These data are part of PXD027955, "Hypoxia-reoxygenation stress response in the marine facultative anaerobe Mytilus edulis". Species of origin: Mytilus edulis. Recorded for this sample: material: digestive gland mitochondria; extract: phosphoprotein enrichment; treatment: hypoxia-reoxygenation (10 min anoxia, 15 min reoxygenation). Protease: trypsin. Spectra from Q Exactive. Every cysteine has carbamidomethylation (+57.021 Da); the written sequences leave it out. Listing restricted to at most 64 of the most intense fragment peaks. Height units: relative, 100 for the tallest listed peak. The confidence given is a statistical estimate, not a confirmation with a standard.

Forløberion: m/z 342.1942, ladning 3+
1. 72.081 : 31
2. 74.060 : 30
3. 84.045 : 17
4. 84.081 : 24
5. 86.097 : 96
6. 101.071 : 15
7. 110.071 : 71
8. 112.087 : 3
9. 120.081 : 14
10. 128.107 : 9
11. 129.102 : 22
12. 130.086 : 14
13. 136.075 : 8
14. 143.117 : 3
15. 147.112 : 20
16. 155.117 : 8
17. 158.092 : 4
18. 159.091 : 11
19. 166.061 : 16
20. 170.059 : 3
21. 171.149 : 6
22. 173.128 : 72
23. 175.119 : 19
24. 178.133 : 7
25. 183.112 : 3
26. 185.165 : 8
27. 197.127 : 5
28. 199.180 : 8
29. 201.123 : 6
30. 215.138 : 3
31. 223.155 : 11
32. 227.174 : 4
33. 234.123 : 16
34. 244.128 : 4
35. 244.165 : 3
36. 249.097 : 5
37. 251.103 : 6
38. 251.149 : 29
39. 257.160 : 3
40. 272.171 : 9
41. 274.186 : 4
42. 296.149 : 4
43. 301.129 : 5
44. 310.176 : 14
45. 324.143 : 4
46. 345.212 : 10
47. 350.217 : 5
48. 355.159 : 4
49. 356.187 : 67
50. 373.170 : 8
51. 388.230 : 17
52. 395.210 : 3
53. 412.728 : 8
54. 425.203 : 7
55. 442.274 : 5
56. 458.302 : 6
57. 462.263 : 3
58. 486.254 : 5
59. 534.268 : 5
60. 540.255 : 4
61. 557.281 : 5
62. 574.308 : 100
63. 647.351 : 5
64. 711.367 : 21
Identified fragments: y4 574.308, Imm-L/I 86.097, a2 173.128, Imm-H 110.071, y5^2 356.187, Imm-V 72.081, a1 74.060, internal-LH 251.149, y5 711.367, y1 175.119, y3 388.230, internal-LH-CO 223.155, Imm-W 159.091, y6^2 412.728, b2 201.123, internal-VLH 350.217, internal-WN 301.129, y4-NH3 557.281, internal-HW 324.143, y1-NH3 158.092, internal-HW-CO 296.149, y2 274.186, y7^2 462.263, y2-NH3 257.160, Imm-R-NH3 112.087, b2-H2O 183.112
Peptide: TVLHWNVR
Chance of being right: 99%
Precursor error: -0.6 ppm
Matched intensity: 66%
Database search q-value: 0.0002
Organism: Mytilus edulis
Precursor neutral mass: 1023.561 Da